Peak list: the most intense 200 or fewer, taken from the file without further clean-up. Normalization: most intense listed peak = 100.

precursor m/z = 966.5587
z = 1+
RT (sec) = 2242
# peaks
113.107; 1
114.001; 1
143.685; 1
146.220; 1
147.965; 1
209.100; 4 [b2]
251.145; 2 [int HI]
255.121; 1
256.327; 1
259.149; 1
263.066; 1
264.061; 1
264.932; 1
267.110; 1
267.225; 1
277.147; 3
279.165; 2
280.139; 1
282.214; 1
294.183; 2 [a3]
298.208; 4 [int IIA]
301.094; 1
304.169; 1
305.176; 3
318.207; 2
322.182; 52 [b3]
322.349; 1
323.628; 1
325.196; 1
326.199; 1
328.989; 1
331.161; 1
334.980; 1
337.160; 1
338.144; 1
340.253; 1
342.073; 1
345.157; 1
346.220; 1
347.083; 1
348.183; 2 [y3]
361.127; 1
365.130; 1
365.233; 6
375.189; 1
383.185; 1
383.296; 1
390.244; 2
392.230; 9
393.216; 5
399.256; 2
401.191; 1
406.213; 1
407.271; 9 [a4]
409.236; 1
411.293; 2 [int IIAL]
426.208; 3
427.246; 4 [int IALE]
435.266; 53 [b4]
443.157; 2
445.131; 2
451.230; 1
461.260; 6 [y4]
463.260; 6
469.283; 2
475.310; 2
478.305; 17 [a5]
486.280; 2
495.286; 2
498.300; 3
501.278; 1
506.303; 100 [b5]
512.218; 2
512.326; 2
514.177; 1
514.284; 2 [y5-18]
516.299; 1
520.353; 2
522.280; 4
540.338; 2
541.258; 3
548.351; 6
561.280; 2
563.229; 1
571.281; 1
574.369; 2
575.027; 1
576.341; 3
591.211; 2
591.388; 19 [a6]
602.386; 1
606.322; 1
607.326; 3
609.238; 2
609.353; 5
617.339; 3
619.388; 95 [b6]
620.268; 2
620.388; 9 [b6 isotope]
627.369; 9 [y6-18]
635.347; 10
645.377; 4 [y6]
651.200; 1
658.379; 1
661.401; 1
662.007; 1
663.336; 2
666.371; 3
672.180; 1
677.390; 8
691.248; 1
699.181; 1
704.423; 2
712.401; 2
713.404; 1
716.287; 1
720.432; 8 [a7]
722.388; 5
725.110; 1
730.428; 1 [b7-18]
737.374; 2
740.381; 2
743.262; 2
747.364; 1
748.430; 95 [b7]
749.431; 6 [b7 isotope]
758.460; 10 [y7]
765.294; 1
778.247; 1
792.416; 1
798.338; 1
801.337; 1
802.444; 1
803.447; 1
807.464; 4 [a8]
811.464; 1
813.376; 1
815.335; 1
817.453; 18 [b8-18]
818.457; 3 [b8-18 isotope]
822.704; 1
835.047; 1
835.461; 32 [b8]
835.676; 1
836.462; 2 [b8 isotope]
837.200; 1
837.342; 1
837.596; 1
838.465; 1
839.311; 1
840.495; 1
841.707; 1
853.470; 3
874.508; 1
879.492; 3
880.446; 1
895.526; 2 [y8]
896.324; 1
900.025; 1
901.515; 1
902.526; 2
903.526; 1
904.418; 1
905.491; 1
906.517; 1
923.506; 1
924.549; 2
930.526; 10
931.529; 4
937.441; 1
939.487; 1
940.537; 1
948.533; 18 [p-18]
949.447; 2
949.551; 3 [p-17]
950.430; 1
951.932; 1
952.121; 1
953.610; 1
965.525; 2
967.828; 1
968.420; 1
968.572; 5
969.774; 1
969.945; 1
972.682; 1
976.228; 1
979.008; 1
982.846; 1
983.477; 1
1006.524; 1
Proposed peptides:
  AHIIALESI (0.99)
Elemental formula: C44H75N11O13
Mass error: -3.3 ppm
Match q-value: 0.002
Protein: Acyl-CoA 6-desaturase (FADS2, O95864)
Location: 138-146

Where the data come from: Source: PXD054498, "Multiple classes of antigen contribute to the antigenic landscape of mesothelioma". Sample: Homo sapiens. The study maps the HLA class I immunopeptidome of mesothelioma to find candidate vaccine antigens such as cancer-testis antigens, endogenous retrovirus peptides and modified peptides. This deposit holds four pleural effusion cell samples, one per patient with epithelioid mesothelioma, each analysed once; there is no control group. Recorded for this sample: material: pleural effusion cells; clinical group: epithelioid malignant pleural mesothelioma; extract: HLA class I peptides (W6/32 immunoprecipitation). A protease was not used on the sample before the peptides were measured. Spectrometer: Bruker Daltonics timsTOF series.